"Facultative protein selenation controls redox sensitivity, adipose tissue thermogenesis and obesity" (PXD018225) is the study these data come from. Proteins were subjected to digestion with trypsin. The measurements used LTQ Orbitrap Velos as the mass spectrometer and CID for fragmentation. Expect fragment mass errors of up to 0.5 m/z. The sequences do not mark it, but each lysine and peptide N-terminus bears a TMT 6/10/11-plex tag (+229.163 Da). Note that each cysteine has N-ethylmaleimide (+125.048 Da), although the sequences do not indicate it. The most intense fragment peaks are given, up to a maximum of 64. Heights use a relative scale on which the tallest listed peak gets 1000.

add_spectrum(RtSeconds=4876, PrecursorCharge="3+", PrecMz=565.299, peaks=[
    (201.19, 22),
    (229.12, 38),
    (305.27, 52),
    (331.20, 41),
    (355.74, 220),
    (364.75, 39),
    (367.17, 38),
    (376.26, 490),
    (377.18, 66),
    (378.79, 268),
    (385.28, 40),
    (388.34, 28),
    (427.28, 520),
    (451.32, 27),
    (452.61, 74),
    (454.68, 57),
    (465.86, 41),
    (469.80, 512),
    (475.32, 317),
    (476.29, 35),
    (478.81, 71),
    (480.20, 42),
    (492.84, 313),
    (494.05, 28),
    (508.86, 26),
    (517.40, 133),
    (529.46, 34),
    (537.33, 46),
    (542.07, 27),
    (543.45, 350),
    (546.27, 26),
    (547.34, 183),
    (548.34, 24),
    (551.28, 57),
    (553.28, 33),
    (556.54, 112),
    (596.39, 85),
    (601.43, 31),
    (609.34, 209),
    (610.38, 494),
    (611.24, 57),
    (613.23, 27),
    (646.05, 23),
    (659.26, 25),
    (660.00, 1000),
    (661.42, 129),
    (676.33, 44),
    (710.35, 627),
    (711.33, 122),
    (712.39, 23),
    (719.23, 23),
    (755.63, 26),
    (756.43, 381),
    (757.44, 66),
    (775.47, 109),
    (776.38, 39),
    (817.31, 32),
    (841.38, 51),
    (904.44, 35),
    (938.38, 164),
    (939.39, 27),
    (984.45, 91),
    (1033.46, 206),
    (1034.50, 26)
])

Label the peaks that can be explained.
[(305.27, "b3²⁺"), (355.74, "y5²⁺"), (378.79, "b4²⁺"), (385.28, "y3"), (427.28, "b5²⁺"), (469.80, "y7²⁺"), (492.84, "b6²⁺"), (543.45, "y8²⁺"), (609.34, "b3"), (613.23, "y4"), (710.35, "y5"), (711.33, "y5+i"), (756.43, "b4"), (757.44, "b4+i"), (841.38, "y6"), (938.38, "y7"), (939.39, "y7+i"), (984.45, "b6")]

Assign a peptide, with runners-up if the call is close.
HIEFPMPCPLR - high, 99%

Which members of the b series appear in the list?
b3, b4, b5 and b6.